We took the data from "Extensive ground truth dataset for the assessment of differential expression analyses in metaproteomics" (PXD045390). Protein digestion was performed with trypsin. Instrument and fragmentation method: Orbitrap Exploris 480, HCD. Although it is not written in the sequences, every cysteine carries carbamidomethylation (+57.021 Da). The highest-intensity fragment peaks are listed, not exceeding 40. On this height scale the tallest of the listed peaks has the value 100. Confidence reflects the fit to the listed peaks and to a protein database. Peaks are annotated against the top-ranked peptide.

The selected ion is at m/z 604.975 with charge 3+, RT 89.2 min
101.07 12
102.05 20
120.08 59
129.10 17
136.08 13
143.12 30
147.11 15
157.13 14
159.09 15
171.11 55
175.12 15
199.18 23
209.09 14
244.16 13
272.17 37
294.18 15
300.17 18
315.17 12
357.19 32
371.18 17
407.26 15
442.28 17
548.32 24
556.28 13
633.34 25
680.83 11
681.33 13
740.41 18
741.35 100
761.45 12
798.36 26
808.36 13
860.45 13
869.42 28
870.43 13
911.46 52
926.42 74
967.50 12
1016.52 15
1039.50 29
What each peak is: 101.07 [imm Q]; 102.05 [a1+]; 120.08 [imm F]; 129.10 [y1-H2O+]; 147.11 [y1+]; 209.09 [b2-H2O+]; 315.17 [y3-NH3+]; 556.28 [y5+]; 680.83 [y12++]; 681.33 [y12++ 13C]; 740.41 [y7+]; 1016.52 [y9+]
Possible identities: {"EPLIESQFEALSHANK": "high, 90%"}
Theoretical neutral mass: 1811.9054 Da
Observed mass: 1811.903 Da
Order not fixed by the main ion series: E1-I4, E5-Q7, F8-E9, A10-L11, S12-N15